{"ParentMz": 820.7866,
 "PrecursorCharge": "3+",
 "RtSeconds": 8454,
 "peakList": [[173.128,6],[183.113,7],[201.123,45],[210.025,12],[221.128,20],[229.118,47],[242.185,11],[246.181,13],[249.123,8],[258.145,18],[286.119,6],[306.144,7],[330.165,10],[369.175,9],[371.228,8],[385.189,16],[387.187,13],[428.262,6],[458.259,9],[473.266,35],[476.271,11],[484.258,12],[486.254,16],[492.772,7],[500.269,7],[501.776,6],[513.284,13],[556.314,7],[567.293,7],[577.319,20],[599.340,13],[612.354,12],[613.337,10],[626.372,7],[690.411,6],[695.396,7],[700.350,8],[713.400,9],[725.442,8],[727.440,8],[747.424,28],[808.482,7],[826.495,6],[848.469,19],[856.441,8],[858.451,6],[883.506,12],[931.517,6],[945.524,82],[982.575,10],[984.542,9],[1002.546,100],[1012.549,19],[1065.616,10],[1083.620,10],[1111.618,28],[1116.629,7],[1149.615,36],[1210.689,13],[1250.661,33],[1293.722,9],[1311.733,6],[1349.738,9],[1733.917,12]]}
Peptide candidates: {"VETGVLKPGMVVTFGPTGLTTEVK": "firm, 99%"}
Calculated monoisotopic mass: 2459.3345 Da | Matched intensity: 80% | Bond coverage: 17 of 23 | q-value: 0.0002 | Observed mass: 2459.338 Da | Stretches of unproven order: V1-E2, P8-M10, G18-L19, T21-E22, V23-K24
Assigned peaks: a2+ at 201.123 | int(TF-CO) at 221.128 | b2+ at 229.118 | int(LK) at 242.185 | y2+ at 246.181 | int(TF) at 249.123 | int(TGV) at 258.145 | int(TFG) at 306.144 | b3+ at 330.165 | b4-H2O+ at 369.175 | int(TGVL) at 371.228 | int(PGMV) at 385.189 | b4+ at 387.187 | y4-H2O+ at 458.259 | y9++ at 473.266 | y4+ at 476.271 | int(PGMVV) at 484.258 | b5+ at 486.254 | y10-H2O++ at 492.772 | y10++ at 501.776 | b11++ at 556.314 | y5+ at 577.319 | b6+ at 599.340 | b7+ at 727.440 | y7+ at 747.424 | y8+ at 848.469 | y17-H2O++ at 858.451 | y9+ at 945.524 | y10-H2O+ at 984.542 | y10+ at 1002.546 | b10+ at 1012.549 | a11+ at 1083.620 | b11+ at 1111.618 | y11+ at 1149.615 | b12+ at 1210.689 | y12+ at 1250.661 | b13-H2O+ at 1293.722 | b13+ at 1311.733 | y13+ at 1349.738 | y17+ at 1733.917

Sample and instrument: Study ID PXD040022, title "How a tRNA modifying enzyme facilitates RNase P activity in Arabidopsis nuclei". Source species: Nicotiana benthamiana. Conditions of this sample: material: leaves; extract: immunoprecipitation. Enzyme: trypsin. The instrument used was Q Exactive.